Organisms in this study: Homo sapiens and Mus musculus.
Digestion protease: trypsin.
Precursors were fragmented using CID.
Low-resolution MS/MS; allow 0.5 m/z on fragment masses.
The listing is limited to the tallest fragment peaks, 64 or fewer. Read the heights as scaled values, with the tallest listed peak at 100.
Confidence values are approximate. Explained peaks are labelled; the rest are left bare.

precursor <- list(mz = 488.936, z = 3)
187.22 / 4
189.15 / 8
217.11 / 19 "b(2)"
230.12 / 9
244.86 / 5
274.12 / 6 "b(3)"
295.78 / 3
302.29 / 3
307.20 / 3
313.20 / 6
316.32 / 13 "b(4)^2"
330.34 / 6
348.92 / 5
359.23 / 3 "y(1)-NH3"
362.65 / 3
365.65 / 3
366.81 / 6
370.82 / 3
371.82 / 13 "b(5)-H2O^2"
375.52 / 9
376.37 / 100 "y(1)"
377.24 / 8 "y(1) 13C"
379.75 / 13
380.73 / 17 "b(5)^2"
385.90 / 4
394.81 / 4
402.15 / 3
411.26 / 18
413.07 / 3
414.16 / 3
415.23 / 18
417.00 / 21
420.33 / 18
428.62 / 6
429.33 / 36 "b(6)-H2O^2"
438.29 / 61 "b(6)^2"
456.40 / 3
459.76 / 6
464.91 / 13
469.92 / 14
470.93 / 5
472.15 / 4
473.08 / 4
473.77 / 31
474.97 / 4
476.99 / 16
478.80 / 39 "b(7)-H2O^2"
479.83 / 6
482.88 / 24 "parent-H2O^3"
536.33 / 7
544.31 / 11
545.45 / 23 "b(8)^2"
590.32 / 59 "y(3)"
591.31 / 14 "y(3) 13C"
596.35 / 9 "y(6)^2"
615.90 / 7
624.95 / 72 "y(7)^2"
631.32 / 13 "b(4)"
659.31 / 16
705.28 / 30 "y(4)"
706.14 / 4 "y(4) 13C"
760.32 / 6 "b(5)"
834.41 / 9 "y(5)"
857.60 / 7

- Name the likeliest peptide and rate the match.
  SEGK[TMT6plex]EDVDK[TMT6plex]
Conf.: 99%